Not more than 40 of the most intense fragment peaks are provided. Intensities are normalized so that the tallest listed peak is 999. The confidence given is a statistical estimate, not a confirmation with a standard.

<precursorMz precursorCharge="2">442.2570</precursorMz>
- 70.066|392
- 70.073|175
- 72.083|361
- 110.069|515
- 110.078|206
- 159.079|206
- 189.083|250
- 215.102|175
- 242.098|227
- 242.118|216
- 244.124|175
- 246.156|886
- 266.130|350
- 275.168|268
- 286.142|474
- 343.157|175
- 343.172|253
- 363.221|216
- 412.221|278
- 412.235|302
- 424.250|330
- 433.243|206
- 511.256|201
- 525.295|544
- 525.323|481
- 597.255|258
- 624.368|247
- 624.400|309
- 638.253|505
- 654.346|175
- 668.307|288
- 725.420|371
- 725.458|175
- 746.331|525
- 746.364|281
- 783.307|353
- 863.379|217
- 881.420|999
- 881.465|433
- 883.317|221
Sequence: GTTVIHQK
Match probability: 99%
Modified residues: none | Formula: C38H66N12O12 | Theoretical neutral mass: 882.4923 Da | Explained intensity: 26% | Bonds covered: 5 of 7 | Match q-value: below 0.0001 | Source protein: Dehydratase, medium subunit (Lreu_1746, A5VMB1) | Protein's organism: Limosilactobacillus reuteri
Identified fragments: imm(H) = 110.069, y4 = 525.323, y6 = 725.420, imm(V) = 72.083, y3 = 412.235, y2 = 275.168, y5 = 624.368, b3-H2O = 242.118, y6++ = 363.221, b2 = 159.079, precursor-H2O++ = 433.243

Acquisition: Conditions of this sample: organism: Lactobacillus reuteri; strain: ATCC 23272; material: cell pellet; time: 60 h growth; medium: MRS broth, anaerobic. Protease: trypsin. Recorded on TripleTOF 5600.